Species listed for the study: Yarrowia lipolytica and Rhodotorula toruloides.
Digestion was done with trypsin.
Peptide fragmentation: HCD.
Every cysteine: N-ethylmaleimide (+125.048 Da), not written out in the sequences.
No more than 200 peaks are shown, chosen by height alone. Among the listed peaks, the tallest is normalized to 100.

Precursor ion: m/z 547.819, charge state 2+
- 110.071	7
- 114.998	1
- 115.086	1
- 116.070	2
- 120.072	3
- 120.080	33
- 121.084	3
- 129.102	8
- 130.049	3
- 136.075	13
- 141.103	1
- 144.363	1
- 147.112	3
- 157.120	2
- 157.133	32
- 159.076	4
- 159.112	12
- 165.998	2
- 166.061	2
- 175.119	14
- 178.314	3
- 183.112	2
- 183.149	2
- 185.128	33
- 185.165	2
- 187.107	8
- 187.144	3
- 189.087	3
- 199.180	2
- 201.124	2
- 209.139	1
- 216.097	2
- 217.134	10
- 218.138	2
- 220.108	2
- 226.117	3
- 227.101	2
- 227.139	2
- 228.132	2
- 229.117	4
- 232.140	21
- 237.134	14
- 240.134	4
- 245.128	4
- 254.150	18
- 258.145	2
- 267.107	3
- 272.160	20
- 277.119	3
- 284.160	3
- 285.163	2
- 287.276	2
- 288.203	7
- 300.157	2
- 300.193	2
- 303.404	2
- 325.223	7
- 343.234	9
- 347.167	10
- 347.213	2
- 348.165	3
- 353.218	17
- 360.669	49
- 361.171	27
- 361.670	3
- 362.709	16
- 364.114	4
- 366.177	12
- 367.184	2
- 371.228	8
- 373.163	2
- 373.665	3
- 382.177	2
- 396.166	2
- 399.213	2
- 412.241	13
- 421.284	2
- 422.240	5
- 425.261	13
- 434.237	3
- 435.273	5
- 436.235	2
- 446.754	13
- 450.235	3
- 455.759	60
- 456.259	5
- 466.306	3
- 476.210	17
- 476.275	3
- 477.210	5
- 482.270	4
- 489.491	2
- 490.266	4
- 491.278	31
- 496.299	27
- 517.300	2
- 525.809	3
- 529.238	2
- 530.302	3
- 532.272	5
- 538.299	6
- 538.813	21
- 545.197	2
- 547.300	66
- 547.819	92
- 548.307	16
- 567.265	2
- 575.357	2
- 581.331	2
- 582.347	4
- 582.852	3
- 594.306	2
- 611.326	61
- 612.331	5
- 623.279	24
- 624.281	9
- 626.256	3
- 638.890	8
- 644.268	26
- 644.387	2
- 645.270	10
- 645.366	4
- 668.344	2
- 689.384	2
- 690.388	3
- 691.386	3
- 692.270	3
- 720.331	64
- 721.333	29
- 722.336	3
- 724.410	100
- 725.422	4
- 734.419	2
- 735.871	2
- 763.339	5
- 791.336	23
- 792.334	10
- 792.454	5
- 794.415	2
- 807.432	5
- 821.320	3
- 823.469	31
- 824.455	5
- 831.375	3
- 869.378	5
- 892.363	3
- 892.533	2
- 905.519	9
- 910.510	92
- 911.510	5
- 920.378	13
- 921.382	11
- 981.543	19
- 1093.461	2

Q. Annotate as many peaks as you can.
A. 175.119: y1 +R | 288.203: y2 +L | 425.261: y3 +H | 496.299: y4 +A | 611.326: y5 +D | 724.410: y6 +L | 362.709: y6 2+ | 412.241: y7 2+ +V | 910.510: y8 +S | 455.759: y8 2+ | 981.543: y9 +A | 491.278: y9 2+ | 185.128: b2 +LA | 272.160: b3 +S | 371.228: b4 +V | 807.432: b8 | 446.754: y8-H2O 2+ | 482.270: y9-H2O 2+ | 254.150: b3-H2O | 353.218: b4-H2O | 466.306: b5-H2O | 581.331: b6-H2O | 157.133: a2 | 343.234: a4 | 538.813: prec-H2O 2+ | 547.819: prec 2+ | 159.076: internal AS | 159.112: internal SV-CO | 187.107: internal SV | 201.124: internal LD-CO | 229.117: internal LD | 240.134: internal ASV-H2O | 258.145: internal ASV | 300.157: internal LDA | 300.193: internal SVL | 110.071: imm(H) | 456.259: y8 2+ isotope | 612.331: y5 isotope | 911.510: y8 isotope

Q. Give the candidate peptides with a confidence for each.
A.
1. LASVLDAHLR (confidence 0.99)

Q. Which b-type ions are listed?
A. b2, b3, b4 and b8.

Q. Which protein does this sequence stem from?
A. Eukaryotic translation initiation factor 3 subunit F (RHTO0S_02e01442g, A0A061AGY6, Rhodotorula toruloides), residues 30 to 39 (not unique: other genes encoding it, 2).

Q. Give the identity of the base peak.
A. Ion y6 is the peak at m/z 724.410: the last 6 residues (LDAHLR), charge 1+.